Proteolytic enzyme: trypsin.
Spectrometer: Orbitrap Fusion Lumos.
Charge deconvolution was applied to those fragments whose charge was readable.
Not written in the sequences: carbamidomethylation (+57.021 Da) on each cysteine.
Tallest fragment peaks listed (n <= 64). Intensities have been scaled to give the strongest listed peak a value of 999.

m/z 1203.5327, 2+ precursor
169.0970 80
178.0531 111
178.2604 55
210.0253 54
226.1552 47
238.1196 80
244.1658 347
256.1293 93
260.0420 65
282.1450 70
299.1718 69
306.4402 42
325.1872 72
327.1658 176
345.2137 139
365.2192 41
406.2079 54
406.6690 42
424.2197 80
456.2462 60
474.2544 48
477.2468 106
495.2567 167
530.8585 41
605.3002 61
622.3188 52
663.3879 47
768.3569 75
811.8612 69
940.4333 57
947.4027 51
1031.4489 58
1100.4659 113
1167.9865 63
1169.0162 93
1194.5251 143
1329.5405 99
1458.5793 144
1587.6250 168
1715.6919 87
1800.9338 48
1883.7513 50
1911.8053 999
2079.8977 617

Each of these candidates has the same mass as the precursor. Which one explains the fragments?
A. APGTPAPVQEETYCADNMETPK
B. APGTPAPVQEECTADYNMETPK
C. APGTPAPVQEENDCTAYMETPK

C
The b and y ion matches total 14 for A, 14 for B and 17 for C.

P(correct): 99%
Fragment annotation:
169.0970 b2
226.1552 y2-H2O
238.1196 internal PGT-H2O
244.1658 y2
256.1293 internal PGT
299.1718 a4
325.1872 internal PVQ
327.1658 b4
345.2137 y3
365.2192 internal PAPV
406.2079 b5-H2O
424.2197 b5
456.2462 y4-H2O
474.2544 y4
477.2468 b6-H2O
495.2567 b6
605.3002 y5
622.3188 internal PAPVQE
768.3569 y6
940.4333 y8
947.4027 y16-H2O++
1031.4489 y18-H2O++
1100.4659 y9
1194.5251 precursor-H2O++
1329.5405 y11
1458.5793 y12
1587.6250 y13
1715.6919 y14
1911.8053 y16
2079.8977 y18